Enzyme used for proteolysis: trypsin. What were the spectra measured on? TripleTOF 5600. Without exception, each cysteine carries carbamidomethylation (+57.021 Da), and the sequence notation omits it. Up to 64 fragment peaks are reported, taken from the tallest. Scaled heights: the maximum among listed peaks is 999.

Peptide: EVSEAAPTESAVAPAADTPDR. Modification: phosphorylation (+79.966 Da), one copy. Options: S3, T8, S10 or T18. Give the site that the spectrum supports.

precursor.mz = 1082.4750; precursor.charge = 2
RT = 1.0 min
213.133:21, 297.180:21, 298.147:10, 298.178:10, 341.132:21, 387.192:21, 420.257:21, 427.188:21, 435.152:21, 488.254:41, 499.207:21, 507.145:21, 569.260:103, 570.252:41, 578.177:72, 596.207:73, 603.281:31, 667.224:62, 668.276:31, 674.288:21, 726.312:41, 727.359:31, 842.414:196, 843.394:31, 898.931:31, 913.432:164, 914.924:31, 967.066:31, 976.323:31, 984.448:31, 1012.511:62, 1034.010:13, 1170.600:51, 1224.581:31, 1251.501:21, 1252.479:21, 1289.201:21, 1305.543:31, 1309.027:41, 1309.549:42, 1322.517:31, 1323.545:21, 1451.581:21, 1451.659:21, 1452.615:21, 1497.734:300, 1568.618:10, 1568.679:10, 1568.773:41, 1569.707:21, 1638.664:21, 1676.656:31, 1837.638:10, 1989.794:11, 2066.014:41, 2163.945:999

EVS[Phospho]EAAPTESAVAPAADTPDR, modified at S3. S3 accounts for b5 at 596.207, b6 at 667.224 and y15 at 1497.734, which T8 cannot do. There is a fit between b5 at 596.207, b6 at 667.224 and y15 at 1497.734 and S3, and none between b5 at 596.207, b6 at 667.224 and y15 at 1497.734 and S10. Looking at y8 at 842.414, y9 at 913.432 and y15 at 1497.734, the match is with S3, not with T18.

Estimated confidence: high
Assignments:
| m/z | ion |
|---|---|
| 387.192 | y3 |
| 488.254 | y4 |
| 603.281 | y5 |
| 842.414 | y8 |
| 913.432 | y9 |
| 1012.511 | y10 |
| 1170.600 | y12 |
| 1497.734 | y15 |
| 1568.773 | y16 |
| 596.207 | b5 |
| 667.224 | b6 |
| 1251.501 | b12 |
| 1989.794 | b20 |
| 298.147 | b3-H3PO4 |
| 427.188 | b4-H3PO4 |
| 507.145 | b4-H2O |
| 578.177 | b5-H2O |
| 569.260 | b6-H3PO4 |
| 1224.581 | b13-H3PO4 |